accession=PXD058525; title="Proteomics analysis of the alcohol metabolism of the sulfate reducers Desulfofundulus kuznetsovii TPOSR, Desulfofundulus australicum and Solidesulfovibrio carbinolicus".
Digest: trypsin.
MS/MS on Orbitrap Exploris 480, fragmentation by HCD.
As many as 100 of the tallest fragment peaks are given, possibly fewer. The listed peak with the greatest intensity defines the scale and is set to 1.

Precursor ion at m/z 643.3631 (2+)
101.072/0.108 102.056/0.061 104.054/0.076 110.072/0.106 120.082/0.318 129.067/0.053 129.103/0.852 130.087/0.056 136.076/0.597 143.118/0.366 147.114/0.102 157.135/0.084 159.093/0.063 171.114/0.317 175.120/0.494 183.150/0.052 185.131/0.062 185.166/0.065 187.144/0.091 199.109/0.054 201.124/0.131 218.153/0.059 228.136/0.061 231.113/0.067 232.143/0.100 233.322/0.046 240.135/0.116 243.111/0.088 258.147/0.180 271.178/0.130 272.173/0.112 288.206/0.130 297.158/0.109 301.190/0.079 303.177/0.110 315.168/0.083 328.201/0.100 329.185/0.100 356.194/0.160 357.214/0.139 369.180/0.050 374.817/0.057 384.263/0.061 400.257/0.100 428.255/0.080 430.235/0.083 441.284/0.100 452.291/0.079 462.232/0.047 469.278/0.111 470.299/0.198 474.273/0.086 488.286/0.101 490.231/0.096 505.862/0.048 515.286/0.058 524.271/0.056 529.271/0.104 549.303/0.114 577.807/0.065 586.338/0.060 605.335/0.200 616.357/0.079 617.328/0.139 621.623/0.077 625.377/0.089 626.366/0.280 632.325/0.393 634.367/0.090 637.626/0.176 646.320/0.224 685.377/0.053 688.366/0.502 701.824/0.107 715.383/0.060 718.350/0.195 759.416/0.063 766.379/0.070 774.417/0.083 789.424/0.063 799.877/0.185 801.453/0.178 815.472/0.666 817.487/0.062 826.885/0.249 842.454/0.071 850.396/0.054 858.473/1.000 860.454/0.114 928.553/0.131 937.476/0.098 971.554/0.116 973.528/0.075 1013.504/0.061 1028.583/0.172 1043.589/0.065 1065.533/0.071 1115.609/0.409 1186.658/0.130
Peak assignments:
102.06	immonium E
143.12	a2
171.11	b2
175.12	y1
228.14	internal-GLG
240.14	b3-18
258.15	b3
271.18	y2-17
288.21	y2
297.16	b4-18
315.17	b4
329.19	internal-ASGL
400.26	a5
428.26	b5
488.29	y4
549.30	y11-18^2
617.33	y5
688.37	y6
801.45	y7
858.47	y8
971.55	y9
1028.58	y10
1115.61	y11
1186.66	y12
Suggested sequence: VASGLGLAEAELR
Posterior probability: 0.99
Also possible: none in contention
Bond coverage: 11 of 12 | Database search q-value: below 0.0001 | Order taken from the database: A10-E11